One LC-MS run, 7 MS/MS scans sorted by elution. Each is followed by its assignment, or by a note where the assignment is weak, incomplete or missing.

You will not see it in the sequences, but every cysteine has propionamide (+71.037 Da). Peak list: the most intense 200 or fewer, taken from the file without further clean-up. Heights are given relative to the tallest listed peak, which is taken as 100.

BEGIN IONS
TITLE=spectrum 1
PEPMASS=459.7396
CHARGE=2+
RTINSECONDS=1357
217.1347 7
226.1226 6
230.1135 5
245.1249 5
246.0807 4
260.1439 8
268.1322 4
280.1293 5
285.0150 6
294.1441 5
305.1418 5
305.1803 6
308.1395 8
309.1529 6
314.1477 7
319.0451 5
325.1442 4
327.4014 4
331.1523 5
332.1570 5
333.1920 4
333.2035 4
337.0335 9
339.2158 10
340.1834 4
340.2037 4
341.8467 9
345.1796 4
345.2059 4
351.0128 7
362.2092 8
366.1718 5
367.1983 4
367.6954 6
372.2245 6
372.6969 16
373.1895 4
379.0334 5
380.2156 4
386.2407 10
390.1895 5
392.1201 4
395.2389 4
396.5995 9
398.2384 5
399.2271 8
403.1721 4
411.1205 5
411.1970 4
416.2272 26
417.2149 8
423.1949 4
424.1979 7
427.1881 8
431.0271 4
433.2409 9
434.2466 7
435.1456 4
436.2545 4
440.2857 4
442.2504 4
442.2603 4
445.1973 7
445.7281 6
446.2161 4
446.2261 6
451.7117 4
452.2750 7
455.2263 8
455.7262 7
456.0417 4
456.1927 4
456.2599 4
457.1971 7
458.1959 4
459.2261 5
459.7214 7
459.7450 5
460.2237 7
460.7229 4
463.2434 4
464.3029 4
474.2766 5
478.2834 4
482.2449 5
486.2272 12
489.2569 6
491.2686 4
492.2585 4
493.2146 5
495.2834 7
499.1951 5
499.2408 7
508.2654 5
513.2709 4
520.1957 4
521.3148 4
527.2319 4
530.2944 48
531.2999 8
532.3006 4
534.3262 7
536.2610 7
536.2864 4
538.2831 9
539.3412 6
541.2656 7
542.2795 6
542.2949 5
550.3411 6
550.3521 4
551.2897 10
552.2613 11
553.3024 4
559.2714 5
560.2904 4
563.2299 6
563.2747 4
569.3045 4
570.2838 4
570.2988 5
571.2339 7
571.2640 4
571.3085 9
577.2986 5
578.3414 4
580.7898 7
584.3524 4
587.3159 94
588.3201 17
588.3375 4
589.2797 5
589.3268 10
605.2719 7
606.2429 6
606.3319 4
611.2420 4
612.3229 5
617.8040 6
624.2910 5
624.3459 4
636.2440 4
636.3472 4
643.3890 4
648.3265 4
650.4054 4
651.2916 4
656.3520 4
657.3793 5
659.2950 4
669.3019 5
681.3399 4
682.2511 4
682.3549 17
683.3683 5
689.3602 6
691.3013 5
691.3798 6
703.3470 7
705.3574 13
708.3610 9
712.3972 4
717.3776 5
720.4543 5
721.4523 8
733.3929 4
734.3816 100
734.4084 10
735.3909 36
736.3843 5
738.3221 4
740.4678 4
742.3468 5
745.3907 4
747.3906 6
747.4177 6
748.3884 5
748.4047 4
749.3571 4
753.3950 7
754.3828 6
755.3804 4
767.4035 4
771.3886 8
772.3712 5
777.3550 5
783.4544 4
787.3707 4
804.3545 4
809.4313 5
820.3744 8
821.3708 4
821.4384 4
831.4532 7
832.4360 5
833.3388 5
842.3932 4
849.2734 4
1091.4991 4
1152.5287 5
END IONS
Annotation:
ion	m/z
y3	305.18
y4	362.21
y5	433.24
y6	530.29
y7	587.32
y8	734.38
y8++	367.70
y9	831.45
y9++	416.23
b3	332.16
b5	486.23
b9	772.37
y4-NH3	345.18
y6-NH3	513.27
y7-H2O	569.30
y7-NH3	570.30
b3-H2O	314.15
int. AGT	230.11
int. FGPA	373.19
y6 M+1	531.30
y6 M+2	532.30
y7 M+1	588.32
y7 M+2	589.33
y8 M+1	735.39
Top hit: SPFGPAGTGK
Probability correct: 99%
Modifications: none
Taxon: Homo sapiens
Neutral mass: 917.465 Da

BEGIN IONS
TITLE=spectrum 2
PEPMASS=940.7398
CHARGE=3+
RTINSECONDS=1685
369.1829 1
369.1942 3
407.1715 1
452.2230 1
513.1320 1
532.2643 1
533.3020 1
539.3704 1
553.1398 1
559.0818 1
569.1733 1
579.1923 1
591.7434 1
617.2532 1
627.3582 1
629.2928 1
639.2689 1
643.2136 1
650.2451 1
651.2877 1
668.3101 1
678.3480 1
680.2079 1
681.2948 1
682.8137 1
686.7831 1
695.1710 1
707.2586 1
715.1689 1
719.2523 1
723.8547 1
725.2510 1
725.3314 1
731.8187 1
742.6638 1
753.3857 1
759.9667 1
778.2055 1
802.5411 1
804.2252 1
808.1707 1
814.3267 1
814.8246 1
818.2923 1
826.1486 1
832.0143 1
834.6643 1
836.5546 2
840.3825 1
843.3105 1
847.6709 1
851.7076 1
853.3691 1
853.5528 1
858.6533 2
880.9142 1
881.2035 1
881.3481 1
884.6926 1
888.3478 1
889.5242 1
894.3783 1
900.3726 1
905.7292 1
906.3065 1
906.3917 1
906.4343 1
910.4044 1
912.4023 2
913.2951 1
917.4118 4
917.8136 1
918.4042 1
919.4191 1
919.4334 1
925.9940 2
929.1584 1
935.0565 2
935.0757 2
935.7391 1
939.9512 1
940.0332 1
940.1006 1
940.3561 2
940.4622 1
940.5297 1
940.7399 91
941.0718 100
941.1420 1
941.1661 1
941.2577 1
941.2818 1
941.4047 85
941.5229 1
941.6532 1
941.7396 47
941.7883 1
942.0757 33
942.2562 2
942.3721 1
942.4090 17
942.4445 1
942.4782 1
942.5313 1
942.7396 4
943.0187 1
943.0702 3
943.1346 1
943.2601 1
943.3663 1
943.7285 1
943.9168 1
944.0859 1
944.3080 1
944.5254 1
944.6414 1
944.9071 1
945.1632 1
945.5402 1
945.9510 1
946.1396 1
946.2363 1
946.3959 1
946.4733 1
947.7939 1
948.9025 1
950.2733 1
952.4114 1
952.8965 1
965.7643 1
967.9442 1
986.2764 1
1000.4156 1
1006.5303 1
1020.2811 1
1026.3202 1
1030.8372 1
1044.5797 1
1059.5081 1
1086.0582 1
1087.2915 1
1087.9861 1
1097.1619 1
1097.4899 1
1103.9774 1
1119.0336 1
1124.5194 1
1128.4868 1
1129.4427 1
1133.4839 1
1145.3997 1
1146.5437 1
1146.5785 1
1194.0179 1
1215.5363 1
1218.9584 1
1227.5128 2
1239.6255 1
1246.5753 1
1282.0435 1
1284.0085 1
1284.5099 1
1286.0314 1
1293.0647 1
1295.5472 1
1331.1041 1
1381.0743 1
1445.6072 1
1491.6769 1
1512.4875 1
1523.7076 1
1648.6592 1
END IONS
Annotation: no assignments
Top hit: no peptide assigned
Neutral mass: 2819.198 Da

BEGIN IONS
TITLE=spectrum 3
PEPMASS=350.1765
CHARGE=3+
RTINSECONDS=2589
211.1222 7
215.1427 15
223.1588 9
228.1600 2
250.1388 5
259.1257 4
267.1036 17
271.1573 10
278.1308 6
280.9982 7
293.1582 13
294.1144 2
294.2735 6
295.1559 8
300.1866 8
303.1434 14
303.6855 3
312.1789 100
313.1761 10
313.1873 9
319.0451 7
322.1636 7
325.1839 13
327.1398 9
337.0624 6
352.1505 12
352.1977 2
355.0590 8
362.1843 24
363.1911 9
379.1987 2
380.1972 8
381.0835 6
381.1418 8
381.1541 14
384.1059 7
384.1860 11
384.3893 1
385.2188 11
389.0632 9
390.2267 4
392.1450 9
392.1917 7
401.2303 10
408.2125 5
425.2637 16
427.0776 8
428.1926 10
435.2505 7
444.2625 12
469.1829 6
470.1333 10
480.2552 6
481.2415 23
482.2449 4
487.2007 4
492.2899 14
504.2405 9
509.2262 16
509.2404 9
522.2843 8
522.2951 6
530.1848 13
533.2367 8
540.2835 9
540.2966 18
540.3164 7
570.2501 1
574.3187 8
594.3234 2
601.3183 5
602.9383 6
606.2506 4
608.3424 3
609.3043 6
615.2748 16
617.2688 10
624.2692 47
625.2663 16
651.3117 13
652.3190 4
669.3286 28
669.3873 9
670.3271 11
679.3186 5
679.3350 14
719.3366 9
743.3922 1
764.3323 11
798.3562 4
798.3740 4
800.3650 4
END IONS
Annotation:
ion	m/z
y2	312.18
y3	425.26
y4	540.28
y5	669.33
y6	798.37
b3	380.20
b4	509.24
b5	624.27
y2-NH3	295.16
y4-H2O	522.28
y5-H2O	651.31
b3-H2O	362.18
b5-H2O	606.25
b6-H2O	719.34
a2	223.16
a3	352.20
a4	481.24
b3-H2O M+1	363.19
a4 M+1	482.24
y5-H2O M+1	652.32
y5 M+1	670.33
Top hit: HLEEDIHR
Probability correct: 98%
Modifications: none
Taxon: Homo sapiens
Neutral mass: 1047.508 Da

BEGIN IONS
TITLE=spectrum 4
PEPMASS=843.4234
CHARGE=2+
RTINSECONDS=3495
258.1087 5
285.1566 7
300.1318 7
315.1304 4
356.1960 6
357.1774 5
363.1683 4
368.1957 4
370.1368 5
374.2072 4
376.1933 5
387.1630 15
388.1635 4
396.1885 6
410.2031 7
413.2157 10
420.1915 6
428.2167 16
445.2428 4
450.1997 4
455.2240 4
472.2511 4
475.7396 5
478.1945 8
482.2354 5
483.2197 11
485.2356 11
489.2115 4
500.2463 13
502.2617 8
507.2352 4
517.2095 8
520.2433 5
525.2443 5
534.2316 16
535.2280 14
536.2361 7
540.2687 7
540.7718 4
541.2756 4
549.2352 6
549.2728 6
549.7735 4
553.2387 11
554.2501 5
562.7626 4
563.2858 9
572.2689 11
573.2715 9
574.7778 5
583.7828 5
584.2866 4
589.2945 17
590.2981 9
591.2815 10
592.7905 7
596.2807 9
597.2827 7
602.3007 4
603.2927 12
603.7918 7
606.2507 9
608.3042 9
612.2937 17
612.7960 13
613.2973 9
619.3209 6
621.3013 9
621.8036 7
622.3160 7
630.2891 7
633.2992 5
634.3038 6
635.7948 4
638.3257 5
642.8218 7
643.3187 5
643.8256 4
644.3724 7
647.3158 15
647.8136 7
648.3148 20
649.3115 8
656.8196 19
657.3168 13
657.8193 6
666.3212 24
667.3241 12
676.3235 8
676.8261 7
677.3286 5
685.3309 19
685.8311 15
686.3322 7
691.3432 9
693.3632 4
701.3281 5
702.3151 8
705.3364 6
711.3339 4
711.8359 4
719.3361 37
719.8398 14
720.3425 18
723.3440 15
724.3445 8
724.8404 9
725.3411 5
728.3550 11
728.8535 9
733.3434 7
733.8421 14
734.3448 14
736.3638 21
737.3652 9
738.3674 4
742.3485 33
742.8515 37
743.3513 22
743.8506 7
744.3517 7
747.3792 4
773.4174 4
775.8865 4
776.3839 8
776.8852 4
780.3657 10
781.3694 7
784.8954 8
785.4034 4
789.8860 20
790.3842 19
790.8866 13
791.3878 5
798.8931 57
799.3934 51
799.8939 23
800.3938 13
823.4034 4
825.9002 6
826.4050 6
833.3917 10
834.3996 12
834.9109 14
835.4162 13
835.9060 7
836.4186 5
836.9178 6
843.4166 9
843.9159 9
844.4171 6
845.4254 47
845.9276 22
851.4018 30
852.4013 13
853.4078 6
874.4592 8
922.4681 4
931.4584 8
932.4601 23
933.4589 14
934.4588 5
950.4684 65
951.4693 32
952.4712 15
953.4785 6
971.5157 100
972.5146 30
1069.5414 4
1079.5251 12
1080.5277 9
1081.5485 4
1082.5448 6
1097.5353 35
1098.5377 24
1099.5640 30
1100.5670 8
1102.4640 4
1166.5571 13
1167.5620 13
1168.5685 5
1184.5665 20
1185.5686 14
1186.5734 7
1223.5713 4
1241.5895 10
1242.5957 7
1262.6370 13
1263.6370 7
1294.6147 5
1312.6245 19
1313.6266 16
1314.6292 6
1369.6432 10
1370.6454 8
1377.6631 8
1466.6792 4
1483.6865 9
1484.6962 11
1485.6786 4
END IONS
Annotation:
ion	m/z
y4	374.21
y5	445.24
y6	502.26
y7	589.29
y8	736.36
b2	258.11
b5	553.24
b6	666.32
b7	723.34
b8	780.37
b9	851.40
b10	950.47
b10++	475.74
b11	1097.54
b11++	549.27
b12	1184.57
b12++	592.79
b13	1241.59
b13++	621.30
b14	1312.62
b14++	656.82
b15	1369.64
b15++	685.33
b16	1483.69
b16++	742.35
b17++	798.89
y4-H2O	356.20
y4-NH3	357.18
y5-NH3	428.22
y6-NH3	485.24
y7-NH3	572.27
y8-NH3	719.34
b5-H2O	535.23
b6-H2O	648.31
b7-H2O	705.34
b9-H2O	833.39
b10-H2O	932.46
b11-H2O	1079.53
b11-H2O++	540.27
b12-H2O	1166.56
b12-H2O++	583.78
b13-H2O	1223.57
b13-H2O++	612.29
b14-H2O	1294.61
b15-H2O++	676.32
b16-NH3	1466.68
b16-H2O++	733.34
b16-NH3++	733.84
b17-H2O++	789.89
a5	525.24
a6	638.33
a9	823.40
a11	1069.54
parent-NH3++	834.91
parent++	843.42
int. GNI	285.16
int. GAGN	300.13
int. FSGA	363.17
b5-H2O M+1	536.24
b11-H2O++ M+1	540.77
b11-H2O++ M+2	541.28
b11++ M+1	549.77
b12-H2O++ M+1	584.29
y7 M+1	590.30
b13-H2O++ M+1	612.80
b13-H2O++ M+2	613.30
b13++ M+1	621.80
b14++ M+1	657.32
b14++ M+2	657.82
b6 M+1	667.32
b15-H2O++ M+1	676.83
b15-H2O++ M+2	677.33
b15++ M+1	685.83
b15++ M+2	686.33
y8-NH3 M+1	720.34
b7 M+1	724.34
b7 M+2	725.34
b16-NH3++ M+1	734.34
y8 M+1	737.37
y8 M+2	738.37
b16++ M+1	742.85
b16++ M+2	743.35
b16++ M+3	743.85
b8 M+1	781.37
b17-H2O++ M+1	790.38
b17-H2O++ M+2	790.89
b17-H2O++ M+3	791.39
b17++ M+1	799.39
b17++ M+2	799.89
b17++ M+3	800.39
parent-NH3++ M+1	835.42
parent++ M+1	843.92
parent++ M+2	844.42
b9 M+1	852.40
b9 M+2	853.41
b10-H2O M+1	933.46
b10-H2O M+2	934.46
b10 M+1	951.47
b10 M+2	952.47
b10 M+3	953.48
b11-H2O M+1	1080.53
b11 M+1	1098.54
b12-H2O M+1	1167.56
b12-H2O M+2	1168.57
b12 M+1	1185.57
b12 M+2	1186.57
b13 M+1	1242.60
b14 M+1	1313.63
b14 M+2	1314.63
b15 M+1	1370.65
b16 M+1	1484.70
Top hit: EQASHLGGAVFSGAGNIA
Probability correct: 99%
Modifications: none
Taxon: Homo sapiens
Neutral mass: 1684.832 Da

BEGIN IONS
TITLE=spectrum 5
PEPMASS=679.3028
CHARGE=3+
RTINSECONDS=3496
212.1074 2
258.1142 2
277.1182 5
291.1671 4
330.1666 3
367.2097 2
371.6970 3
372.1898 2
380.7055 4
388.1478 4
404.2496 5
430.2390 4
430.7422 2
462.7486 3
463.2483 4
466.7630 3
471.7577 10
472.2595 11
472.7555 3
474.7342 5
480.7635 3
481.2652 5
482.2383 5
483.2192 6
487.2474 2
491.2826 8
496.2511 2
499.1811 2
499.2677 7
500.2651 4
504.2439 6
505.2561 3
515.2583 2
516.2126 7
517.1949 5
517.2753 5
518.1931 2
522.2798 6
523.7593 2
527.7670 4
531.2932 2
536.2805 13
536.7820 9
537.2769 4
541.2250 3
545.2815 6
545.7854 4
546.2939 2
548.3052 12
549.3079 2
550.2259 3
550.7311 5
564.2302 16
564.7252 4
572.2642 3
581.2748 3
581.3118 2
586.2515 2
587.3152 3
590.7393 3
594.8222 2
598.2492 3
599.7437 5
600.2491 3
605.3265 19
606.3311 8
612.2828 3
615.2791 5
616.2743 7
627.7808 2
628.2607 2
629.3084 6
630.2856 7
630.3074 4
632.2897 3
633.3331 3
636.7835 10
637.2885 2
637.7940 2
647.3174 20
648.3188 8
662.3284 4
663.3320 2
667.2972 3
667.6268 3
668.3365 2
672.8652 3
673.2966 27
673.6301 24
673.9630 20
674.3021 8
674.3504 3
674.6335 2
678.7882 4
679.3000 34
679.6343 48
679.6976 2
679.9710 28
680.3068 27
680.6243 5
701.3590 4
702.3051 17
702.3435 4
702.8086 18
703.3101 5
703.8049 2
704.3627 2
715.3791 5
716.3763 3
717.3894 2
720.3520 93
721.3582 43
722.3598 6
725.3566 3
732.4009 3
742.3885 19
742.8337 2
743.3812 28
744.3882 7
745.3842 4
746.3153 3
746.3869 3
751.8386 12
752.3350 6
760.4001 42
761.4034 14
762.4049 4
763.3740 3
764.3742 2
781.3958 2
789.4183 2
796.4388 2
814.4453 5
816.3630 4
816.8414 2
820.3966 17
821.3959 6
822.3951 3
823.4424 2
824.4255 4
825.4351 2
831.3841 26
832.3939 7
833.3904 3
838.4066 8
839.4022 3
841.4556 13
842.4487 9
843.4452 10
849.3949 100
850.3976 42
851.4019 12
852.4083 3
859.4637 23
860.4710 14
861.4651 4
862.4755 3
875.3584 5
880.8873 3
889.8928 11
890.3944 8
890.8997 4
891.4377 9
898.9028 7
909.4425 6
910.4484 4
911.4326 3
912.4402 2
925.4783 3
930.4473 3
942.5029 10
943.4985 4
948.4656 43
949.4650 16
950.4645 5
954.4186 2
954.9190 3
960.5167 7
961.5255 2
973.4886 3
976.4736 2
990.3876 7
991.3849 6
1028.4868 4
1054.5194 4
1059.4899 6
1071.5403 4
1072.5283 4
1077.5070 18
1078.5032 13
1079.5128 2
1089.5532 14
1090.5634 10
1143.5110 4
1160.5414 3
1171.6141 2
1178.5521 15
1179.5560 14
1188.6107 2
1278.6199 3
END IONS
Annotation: no assignments
Top hit: unassigned
Neutral mass: 2034.887 Da

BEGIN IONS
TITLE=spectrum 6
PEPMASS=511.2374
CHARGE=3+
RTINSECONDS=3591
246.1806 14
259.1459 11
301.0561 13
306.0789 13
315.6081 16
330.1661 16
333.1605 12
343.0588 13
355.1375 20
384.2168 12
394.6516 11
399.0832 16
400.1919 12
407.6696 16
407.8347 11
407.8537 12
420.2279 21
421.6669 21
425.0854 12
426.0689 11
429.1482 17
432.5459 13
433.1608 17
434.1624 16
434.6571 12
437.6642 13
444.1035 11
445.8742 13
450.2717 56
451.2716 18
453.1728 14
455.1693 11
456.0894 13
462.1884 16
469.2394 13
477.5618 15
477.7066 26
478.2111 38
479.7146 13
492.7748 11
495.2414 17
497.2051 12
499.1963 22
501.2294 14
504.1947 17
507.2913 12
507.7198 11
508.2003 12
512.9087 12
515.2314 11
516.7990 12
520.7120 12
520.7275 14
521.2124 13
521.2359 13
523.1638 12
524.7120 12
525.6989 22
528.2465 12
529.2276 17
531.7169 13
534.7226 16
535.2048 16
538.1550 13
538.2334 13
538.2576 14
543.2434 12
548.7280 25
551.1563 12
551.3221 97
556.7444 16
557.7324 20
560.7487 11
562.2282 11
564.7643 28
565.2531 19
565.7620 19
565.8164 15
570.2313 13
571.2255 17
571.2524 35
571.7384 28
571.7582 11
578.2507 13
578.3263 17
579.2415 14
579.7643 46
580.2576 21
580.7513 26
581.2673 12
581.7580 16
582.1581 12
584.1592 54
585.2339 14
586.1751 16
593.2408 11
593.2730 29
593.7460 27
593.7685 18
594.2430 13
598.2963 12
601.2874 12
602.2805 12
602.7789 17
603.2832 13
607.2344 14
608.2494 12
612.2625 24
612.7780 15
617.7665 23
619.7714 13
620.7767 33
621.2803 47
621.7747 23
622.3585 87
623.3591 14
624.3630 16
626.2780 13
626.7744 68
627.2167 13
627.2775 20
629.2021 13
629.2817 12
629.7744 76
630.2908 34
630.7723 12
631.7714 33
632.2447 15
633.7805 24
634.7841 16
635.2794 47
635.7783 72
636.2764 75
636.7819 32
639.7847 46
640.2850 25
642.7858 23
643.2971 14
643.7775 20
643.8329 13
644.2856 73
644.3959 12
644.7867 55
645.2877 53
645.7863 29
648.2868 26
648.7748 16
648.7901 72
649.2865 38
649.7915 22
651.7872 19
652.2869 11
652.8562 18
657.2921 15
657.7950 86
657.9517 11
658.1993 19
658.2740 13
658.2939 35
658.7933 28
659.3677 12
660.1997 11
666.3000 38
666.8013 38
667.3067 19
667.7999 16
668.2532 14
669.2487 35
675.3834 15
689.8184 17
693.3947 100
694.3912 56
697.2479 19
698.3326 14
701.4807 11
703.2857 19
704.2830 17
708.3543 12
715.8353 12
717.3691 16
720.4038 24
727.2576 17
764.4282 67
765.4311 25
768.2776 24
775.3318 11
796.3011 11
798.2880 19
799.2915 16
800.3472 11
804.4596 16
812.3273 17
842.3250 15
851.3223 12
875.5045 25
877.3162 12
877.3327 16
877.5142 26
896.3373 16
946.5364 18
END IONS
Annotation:
ion	m/z
y2	246.18
y4	450.27
y5	551.32
y6	622.36
y7	693.39
y8	764.43
y9	877.51
y14++	666.30
y15++	715.84
b8	768.28
y7-H2O	675.38
y10-H2O	946.54
y14-H2O++	657.29
y14-NH3++	657.80
y4 M+1	451.27
y6 M+1	623.36
y14++ M+1	666.80
y14++ M+2	667.31
y8 M+1	765.43
Top hit: TVEGAGSIAAATGFVK and an iron(III) ion in place of three protons (+52.911 Da), position not fixed by the fragments
Probability correct: 90%
Taxon: Homo sapiens
Neutral mass: 1530.690 Da

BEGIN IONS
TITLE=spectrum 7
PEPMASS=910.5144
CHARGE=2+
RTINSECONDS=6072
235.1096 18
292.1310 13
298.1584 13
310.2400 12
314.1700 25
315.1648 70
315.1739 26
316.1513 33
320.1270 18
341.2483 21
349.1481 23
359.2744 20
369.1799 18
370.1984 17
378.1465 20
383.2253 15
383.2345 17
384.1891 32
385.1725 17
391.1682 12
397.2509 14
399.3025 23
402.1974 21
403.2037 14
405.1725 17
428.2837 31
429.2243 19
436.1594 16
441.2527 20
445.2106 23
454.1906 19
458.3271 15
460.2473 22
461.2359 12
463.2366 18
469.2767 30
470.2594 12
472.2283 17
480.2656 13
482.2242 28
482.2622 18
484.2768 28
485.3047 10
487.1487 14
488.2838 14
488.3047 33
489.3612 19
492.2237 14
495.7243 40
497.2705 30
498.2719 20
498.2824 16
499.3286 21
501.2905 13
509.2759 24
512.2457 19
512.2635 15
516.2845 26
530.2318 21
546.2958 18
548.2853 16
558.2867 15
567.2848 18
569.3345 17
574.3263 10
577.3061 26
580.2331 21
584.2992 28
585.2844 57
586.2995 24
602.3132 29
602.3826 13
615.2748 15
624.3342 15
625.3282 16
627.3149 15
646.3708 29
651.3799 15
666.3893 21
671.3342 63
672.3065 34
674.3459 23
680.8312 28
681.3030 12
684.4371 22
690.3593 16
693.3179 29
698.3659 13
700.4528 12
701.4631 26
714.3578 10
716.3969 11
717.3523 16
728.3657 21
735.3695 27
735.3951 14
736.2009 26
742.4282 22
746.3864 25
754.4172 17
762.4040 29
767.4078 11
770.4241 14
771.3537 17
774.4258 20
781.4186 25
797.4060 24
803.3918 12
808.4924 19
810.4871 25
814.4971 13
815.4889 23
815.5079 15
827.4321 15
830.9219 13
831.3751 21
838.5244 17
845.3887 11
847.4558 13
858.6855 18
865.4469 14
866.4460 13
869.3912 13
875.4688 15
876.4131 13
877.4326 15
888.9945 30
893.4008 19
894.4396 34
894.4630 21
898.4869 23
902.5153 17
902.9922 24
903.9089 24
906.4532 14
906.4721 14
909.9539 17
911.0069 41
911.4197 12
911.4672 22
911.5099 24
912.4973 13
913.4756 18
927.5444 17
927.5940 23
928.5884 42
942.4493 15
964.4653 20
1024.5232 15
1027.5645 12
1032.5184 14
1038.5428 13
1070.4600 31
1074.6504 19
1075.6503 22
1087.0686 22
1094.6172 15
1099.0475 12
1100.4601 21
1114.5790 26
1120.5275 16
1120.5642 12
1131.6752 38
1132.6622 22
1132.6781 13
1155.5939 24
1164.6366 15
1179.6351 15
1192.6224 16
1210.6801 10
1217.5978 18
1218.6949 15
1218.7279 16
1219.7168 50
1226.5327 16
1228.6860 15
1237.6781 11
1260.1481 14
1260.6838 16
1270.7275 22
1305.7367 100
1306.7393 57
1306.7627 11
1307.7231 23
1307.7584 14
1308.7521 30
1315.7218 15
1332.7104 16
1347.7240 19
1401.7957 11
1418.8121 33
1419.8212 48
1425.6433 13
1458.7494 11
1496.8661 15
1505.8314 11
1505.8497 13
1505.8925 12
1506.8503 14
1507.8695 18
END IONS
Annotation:
ion	m/z
y4	488.30
y6	700.45
y7	814.50
y9	1074.65
y10	1131.68
y11	1218.69
y12	1305.74
y13	1418.81
y14	1505.85
b3	315.16
b4	402.20
b6	602.31
b11	1120.56
b13	1332.71
y13-NH3	1401.80
b4-H2O	384.19
b4-NH3	385.17
b5-H2O	497.27
b6-H2O	584.30
b6-NH3	585.28
b7-H2O	671.33
b9-NH3	876.41
b5-H2O M+1	498.27
y9 M+1	1075.65
y10 M+1	1132.68
y12 M+1	1306.74
y13 M+1	1419.82
y14 M+1	1506.85
Top hit: SNLSLSSGFLNVLEVLK
Probability correct: 99%
Modifications: none
Taxon: Homo sapiens
Neutral mass: 1819.014 Da

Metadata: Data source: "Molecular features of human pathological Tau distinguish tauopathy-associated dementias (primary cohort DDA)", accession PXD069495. Biological source: Homo sapiens. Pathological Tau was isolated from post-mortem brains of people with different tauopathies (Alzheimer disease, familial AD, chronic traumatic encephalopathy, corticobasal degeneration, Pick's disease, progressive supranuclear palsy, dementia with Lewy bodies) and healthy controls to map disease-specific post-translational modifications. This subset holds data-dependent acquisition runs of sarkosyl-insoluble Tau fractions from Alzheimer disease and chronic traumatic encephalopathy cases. Recorded for this sample: material: cerebral cortex; clinical group: Alzheimer disease; extract: sarkosyl-insoluble fraction. The digestion used trypsin. Mass spectrometer: timsTOF Pro.